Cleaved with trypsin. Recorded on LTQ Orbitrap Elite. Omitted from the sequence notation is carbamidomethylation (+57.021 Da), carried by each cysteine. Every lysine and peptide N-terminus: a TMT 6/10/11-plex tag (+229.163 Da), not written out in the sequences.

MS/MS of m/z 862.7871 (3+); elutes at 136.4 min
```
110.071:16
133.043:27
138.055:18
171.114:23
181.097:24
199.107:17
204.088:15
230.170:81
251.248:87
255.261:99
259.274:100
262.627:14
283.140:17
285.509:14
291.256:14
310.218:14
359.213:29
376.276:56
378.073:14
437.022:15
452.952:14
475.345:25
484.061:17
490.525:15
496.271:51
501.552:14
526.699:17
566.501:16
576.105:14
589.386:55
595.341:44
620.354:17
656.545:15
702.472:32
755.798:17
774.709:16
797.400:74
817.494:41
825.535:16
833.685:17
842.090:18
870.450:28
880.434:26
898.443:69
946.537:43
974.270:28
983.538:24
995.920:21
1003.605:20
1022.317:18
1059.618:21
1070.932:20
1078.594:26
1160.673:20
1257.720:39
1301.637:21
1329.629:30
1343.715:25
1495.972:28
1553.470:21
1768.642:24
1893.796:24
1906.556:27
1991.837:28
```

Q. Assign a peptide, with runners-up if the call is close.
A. EHVSDTLTGCPTLEDLNVK
Confidence: confident
Alternatives: nothing close

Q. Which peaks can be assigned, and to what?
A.
y(1)	376.276
y(2)	475.345
y(3)	589.386
y(4)	702.472
y(5)	817.494
y(6)	946.537
y(7)	1059.618
y(8)	1160.673
y(9)	1257.720
b(1)	359.213
b(2)	496.271
b(3)	595.341
b(5)	797.400
b(6)	898.443
b(10)	1329.629
y(9)-H2O++	620.354
b(6)-H2O	880.434
a(6)	870.450
a(10)	1301.637
immonium H	110.071
immonium C(cam)	133.043
intact tag	230.170

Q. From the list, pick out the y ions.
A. y1, y2, y3, y4, y5, y6, y7, y8 and y9.

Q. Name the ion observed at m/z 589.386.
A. The annotation at m/z 589.386 is y(3), which stands for the last 3 residues (NVK), charge 1+.

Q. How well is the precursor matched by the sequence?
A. Calculated m/z: 862.7877; error: -0.7 ppm.

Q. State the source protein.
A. NADH dehydrogenase [ubiquinone] 1 alpha subcomplex subunit 9, mitochondrial (MGAL_10B042570, A0A8B6HF84), residues 161 to 179.